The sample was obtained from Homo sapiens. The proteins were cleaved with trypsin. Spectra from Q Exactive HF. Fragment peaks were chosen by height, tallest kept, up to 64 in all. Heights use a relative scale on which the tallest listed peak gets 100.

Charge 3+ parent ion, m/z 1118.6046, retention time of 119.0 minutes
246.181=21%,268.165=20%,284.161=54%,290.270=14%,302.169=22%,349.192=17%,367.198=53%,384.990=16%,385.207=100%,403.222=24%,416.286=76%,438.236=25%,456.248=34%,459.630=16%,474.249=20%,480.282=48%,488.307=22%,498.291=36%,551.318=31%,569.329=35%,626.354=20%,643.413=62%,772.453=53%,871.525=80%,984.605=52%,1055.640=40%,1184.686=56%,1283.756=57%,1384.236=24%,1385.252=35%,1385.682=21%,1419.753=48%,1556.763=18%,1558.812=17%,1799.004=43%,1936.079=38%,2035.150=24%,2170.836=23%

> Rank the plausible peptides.
1. TLSTIATSTDAASVVHSTDLVVEAIVENLK(ac)VK: secure

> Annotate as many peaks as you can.
246.181 y_2, 284.161 b_3-H2O, 302.169 b_3, 385.207 b_4-H2O, 403.222 b_4, 416.286 y_3, 456.248 int. IVEN, 498.291 b_5-H2O, 569.329 b_6-H2O, 643.413 y_5, 772.453 y_6, 871.525 y_7, 984.605 y_8, 1055.640 y_9, 1184.686 y_10, 1283.756 y_11, 1384.236 y_26(2+), 1419.753 y_27(2+), 1799.004 y_16, 1936.079 y_17, 2035.150 y_18

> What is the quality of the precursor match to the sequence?
The calculated value is m/z 1118.6065, and the resulting error is -1.7 ppm.